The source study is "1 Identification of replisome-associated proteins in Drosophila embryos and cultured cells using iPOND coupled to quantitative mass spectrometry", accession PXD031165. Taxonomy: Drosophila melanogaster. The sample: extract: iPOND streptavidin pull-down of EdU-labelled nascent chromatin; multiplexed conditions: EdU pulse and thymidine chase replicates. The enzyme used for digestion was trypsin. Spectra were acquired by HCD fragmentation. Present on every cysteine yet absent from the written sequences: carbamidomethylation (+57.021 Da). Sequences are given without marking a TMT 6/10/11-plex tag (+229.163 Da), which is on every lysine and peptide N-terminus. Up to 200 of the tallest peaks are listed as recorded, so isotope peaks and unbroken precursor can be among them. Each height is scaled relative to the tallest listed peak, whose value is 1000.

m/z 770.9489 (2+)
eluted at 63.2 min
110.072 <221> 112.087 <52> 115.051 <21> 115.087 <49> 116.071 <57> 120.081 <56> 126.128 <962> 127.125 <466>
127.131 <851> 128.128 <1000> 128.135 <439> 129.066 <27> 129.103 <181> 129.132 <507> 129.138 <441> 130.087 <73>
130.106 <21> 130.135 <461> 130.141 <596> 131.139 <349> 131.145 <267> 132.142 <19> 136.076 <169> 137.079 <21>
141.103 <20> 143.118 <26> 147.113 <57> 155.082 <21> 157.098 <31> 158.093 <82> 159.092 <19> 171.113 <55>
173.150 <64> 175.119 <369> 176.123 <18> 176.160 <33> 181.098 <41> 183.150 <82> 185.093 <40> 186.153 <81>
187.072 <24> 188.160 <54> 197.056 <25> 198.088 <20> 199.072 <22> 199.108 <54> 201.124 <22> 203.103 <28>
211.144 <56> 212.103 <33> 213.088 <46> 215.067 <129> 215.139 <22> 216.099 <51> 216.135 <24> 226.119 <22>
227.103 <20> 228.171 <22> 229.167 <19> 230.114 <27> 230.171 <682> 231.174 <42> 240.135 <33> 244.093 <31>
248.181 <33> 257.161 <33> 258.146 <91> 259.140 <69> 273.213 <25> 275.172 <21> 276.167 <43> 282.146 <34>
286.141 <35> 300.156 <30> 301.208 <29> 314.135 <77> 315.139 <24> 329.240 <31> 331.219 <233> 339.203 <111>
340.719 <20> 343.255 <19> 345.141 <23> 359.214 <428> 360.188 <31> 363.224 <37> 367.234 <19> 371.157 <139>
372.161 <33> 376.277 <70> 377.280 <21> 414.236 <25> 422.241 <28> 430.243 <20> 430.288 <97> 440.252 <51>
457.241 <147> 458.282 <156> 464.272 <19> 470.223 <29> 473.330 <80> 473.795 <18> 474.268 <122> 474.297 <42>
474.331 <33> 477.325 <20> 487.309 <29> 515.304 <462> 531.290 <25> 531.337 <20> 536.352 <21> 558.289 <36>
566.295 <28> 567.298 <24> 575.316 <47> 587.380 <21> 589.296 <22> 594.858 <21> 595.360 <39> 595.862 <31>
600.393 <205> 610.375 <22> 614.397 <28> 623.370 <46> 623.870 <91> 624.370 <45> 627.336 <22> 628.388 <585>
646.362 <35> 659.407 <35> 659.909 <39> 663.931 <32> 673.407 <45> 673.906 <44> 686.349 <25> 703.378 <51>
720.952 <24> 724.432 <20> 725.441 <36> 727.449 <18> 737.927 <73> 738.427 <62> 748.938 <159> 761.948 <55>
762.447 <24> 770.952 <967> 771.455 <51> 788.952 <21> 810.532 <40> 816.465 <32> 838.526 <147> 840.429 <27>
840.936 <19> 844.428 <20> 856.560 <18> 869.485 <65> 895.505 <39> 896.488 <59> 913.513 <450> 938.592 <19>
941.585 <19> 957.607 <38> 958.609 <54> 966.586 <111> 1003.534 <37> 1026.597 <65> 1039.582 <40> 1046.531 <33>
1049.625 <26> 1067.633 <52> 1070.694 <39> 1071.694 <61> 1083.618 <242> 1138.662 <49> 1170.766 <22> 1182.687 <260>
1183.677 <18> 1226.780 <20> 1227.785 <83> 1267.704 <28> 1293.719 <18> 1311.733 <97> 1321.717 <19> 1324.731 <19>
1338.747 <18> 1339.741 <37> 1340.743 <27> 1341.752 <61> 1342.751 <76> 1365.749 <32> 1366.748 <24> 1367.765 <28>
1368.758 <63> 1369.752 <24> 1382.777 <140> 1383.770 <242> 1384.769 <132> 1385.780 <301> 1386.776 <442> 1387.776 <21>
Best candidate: EVGLPLQTPTTR
Reliability: confident
Theoretical neutral mass: 1539.8823 Da; Backbone bonds with an ion: 10 of 11; Protein's organism: Drosophila melanogaster; Residues whose order the peaks leave open: P9-T10
Matched peaks: imm R-17 = 112.087, reporter ion = 126.128, reporter ion = 127.125, reporter ion = 127.131, reporter ion = 128.128, reporter ion = 128.135, VG-28 internal = 129.103, reporter ion = 129.132, reporter ion = 129.138, reporter ion = 130.135, reporter ion = 130.141, reporter ion = 131.139, reporter ion = 131.145, reporter ion iso1 = 132.142, GL-28 internal = 143.118, VG internal = 157.098, y1-17 = 158.093, GL internal = 171.113, y1 = 175.119, y1 iso1 = 176.123, TP-18 internal = 181.098, LP-28 internal = 183.150, TT-18 internal = 185.093, TP internal = 199.108, TT internal = 203.103, LP internal = 211.144, QT-18 internal = 212.103, QT internal = 230.114, whole tag = 230.171, whole tag iso1 = 231.174, y2-17 = 259.140, y2 = 276.167, TPT-18 internal = 282.146, TPT internal = 300.156, a1 = 331.219, PLQ internal = 339.203, b1 = 359.214, y3-17 = 360.188, VGLP internal = 367.234, a2 = 430.288, PLQT internal = 440.252, y4-17 = 457.241, b2 = 458.282, y4 = 474.268, a3 = 487.309, b3 = 515.304, y5-17 = 558.289, y5 = 575.316, a4 = 600.393, b4-18 = 610.375, b4 = 628.388, y6-17 = 686.349, y6 = 703.378, b5 = 725.441, parent-18^2+ = 761.948, parent-18^2+ iso1 = 762.447, parent^2+ = 770.952, parent^2+ iso1 = 771.455, a6 = 810.532, y7 = 816.465, b6 = 838.526, y8-18 = 895.505, y8-17 = 896.488, y8 = 913.513, a7 = 938.592, b7 = 966.586, y9 = 1026.597, b8-18 = 1049.625, b8 = 1067.633, y10 = 1083.618, y11 = 1182.687